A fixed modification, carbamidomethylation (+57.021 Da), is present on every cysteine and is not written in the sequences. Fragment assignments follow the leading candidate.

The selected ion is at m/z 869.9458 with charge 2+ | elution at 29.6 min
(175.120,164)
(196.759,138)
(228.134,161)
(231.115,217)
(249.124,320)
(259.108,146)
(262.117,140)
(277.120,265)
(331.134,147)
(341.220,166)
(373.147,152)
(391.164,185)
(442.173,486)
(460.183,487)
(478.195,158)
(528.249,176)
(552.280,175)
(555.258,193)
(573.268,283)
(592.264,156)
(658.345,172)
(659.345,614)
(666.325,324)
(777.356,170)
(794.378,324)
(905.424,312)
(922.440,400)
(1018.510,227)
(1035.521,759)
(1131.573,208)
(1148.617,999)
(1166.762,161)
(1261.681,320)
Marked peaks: a2 at 249.12 | b2-H2O at 259.11 | int FN at 262.12 | b2 at 277.12 | b3-H2O at 373.15 | b3 at 391.16 | b4-H2O at 460.18 | b4 at 478.20 | y4 at 552.28 | b5-H2O at 573.27 | y5 at 666.33 | y6-NH3 at 777.36 | y6 at 794.38 | y7-NH3 at 905.42 | y7 at 922.44 | y8-NH3 at 1018.51 | y8 at 1035.52 | y9-NH3 at 1131.57 | y9 at 1148.62 | y10 at 1261.68
Rank 1: EFNSILLQQNNQYK
Assignment confidence: high, 99%
Mods: none
Calculated monoisotopic mass: 1737.8686 Da
Matched intensity: 68%
Observed mass: 1737.877 Da

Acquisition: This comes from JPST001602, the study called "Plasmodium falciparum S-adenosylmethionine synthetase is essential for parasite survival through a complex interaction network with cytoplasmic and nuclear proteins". Sample details: organism: Plasmodium falciparum; strain: NF54; extract: streptavidin pull-down of biotinylated proteins; method: nanoLC-MS/MS Orbitrap Exploris 480 DDA positive mode. The protease used was trypsin. Note that fragmentation was by HCD.